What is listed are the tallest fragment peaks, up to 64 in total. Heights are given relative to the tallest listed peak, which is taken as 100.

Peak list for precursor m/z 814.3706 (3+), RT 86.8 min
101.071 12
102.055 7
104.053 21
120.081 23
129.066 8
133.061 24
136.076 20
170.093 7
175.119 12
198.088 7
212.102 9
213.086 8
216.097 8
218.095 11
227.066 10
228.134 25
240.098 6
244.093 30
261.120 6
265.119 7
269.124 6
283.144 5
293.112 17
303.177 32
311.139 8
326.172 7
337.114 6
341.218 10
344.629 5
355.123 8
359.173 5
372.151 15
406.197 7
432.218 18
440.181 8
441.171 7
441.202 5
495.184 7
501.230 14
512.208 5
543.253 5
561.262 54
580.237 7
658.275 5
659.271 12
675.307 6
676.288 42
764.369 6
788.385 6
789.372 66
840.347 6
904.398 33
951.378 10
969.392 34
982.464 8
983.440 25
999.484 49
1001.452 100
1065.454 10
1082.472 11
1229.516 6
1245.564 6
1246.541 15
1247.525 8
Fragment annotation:
immonium Q 101.071
immonium E 102.055
immonium M 104.053
immonium F 120.081
immonium Y 136.076
y1 175.119
int(PN(deam)) 213.086
a2 216.097
b2-NH3 227.066
int(LN) 228.134
b2 244.093
int(YE-CO) 265.119
int(FY-CO) 283.144
int(YE) 293.112
y2 303.177
int(FY) 311.139
int(PN(deam)L) 326.172
int(ILN) 341.218
b3-NH3 355.123
int(LNM) 359.173
b3 372.151
int(YEI) 406.197
y3 432.218
int(FYE) 440.181
b4-H2O 441.171
y8^2 501.230
b5-H2O 512.208
y4-H2O 543.253
y4 561.262
y5-H2O 658.275
b6-H2O 659.271
y5 676.288
y6 789.372
b7 840.347
y7 904.398
b8-H2O 951.378
b8 969.392
y8-H2O 983.440
y8 1001.452
b9-NH3 1065.454
b9 1082.472
y10-NH3 1229.516
y10 1246.541
Candidate: DQQSAFYEILNMPN(deam)LN(deam)EEQR
Estimated probability: 99%
Chemical formula: C104H157N27O39S | Precursor mass error: +1.9 ppm | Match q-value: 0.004 | Protein match: Immunoglobulin G-binding protein A (spa, P38507) | Position in protein: 103-122 | Taxon: Staphylococcus aureus | Precursor neutral mass: 2440.090 Da | Order not shown by the fragments: D1-Q2, S4-Y7, N11-M12

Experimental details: The sample was prepared from Mus musculus. Recorded for this sample: strain: Fh1fl/fl cell line; material: cells; genotype: wild type (Fh1 floxed); treatment: normal IgG pull-down; time: 48 hours culture; extract: RIME immunoprecipitation, on-bead tryptic digest. The protease here was trypsin. Run on Q Exactive HF, fragmented with HCD.